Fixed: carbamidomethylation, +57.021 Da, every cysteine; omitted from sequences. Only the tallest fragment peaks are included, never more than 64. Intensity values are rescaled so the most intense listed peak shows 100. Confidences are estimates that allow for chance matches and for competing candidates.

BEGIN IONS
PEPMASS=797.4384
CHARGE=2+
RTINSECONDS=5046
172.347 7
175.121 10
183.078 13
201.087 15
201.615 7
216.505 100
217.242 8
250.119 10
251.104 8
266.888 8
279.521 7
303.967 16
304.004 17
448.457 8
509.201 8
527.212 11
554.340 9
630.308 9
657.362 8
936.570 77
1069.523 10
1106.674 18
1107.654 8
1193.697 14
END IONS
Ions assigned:
- 936.570: y8
- 1106.674: y10 +GL
- 1193.697: y11 +S
- 201.087: b2 +EA
- 183.078: b2-18
- 527.212: b6-18
- 554.340: int(PLMVI)
Best match: EAEASGLPLMVIVHK
Confidence in the match: high
Modifications: none | Explained intensity: 39% | Protein's organism: Danio rerio | Neutral mass: 1592.862 Da | Order not fixed by the main ion series: E1-A2, E3-A4, G6-L7, P8-K15

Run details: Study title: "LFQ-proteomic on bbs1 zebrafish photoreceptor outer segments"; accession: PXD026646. The material is from Danio rerio. Digested with trypsin. The instrument was Q Exactive HF, and the fragmentation method was HCD.